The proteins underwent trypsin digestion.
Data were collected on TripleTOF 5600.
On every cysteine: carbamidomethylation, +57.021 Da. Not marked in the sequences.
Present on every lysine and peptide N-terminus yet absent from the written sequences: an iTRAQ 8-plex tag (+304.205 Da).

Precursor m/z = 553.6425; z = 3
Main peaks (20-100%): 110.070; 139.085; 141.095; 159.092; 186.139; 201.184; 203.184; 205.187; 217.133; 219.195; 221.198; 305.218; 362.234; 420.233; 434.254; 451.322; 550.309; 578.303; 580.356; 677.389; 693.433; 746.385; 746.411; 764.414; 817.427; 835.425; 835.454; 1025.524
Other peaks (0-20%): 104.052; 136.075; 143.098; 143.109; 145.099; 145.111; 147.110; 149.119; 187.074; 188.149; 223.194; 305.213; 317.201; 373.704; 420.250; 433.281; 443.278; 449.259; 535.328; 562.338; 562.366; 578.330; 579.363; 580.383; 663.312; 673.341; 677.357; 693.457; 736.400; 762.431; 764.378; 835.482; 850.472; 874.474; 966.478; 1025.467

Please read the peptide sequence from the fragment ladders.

The precursor appears at m/z 553.6425 with charge 3+; its neutral mass is 1657.906 Da.

The y ions, taken from the C-terminus, build up from water plus a proton (19.018):
y1 451.322: +432.304 = K(+304.21)
y2 580.356: +129.034 = E
y3 693.433: +113.077 = L/I
From the last y ion up to MH+: 965.48 = residues left unassigned

The b-ion series, read from the N-terminus, with a start of 1.007 (one proton):
b1 362.234: +361.227 = G with the terminal +304.21
b2 449.259: +87.025 = S
b3 578.303: +129.044 = E
b4 677.389: +99.086 = V
b5 764.414: +87.025 = S
b6 835.454: +71.040 = A
b7 966.478: +131.024 = M
Remainder from the last b ion to MH+ minus water: 674.42 = residues left unassigned

Record: peptide GSEVSAMLEK, matched; mass 1657.917 Da, calculated. The steps do not tell L from I, so the letters chosen there are not shown by the ladders.

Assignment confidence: firm
Matched peaks:
104.052	Imm-M
305.213	tag ion
362.234	b1
449.259	b2
451.322	y1
550.309	a3
578.303	b3
580.356	y2
677.389	b4
693.433	y3
746.411	b5-18
764.414	b5
817.427	b6-18
835.454	b6
966.478	b7